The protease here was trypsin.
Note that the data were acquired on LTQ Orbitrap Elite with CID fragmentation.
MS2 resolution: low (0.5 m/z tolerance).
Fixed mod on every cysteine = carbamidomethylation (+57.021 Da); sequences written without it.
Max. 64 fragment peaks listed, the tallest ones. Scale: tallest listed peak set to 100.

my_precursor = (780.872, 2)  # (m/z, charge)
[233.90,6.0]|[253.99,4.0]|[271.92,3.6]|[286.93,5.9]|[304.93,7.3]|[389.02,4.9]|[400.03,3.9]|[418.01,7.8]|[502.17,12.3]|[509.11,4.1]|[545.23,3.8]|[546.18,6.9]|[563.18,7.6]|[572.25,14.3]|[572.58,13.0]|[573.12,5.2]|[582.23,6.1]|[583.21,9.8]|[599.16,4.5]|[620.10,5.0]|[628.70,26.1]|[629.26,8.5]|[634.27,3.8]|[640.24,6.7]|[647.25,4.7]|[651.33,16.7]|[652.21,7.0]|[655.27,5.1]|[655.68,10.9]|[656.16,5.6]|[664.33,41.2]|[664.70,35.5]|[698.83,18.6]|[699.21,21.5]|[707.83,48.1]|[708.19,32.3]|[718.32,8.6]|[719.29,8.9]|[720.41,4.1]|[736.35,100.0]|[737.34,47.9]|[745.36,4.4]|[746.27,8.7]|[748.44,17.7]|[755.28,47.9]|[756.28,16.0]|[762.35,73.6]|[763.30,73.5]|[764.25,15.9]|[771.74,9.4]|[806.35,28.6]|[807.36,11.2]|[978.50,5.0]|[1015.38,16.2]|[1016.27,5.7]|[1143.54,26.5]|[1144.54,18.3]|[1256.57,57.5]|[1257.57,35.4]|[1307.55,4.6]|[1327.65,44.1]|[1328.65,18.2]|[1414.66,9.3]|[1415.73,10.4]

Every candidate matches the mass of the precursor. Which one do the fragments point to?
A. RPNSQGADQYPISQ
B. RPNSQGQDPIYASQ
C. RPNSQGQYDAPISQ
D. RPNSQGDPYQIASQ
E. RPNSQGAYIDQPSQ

Choose D, RPNSQGDPYQIASQ. Looking at matched b and y ions, we get 10 for A, 13 for B, 10 for C, 20 for D and 10 for E.

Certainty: 0.99
What each peak is: 253.99 is b2, 546.18 is y5, 572.25 is b10^2, 583.21 is b5, 628.70 is b11^2, 640.24 is b6, 664.33 is b12^2, 707.83 is b13^2, 755.28 is b7, 756.28 is b7 M+1, 771.74 is prec-H2O^2, 806.35 is y7, 807.36 is y7 M+1, 978.50 is y9, 1015.38 is b9, 1016.27 is b9 M+1, 1143.54 is b10, 1144.54 is b10 M+1, 1256.57 is b11, 1257.57 is b11 M+1, 1307.55 is y12, 1327.65 is b12, 1328.65 is b12 M+1, 1414.66 is b13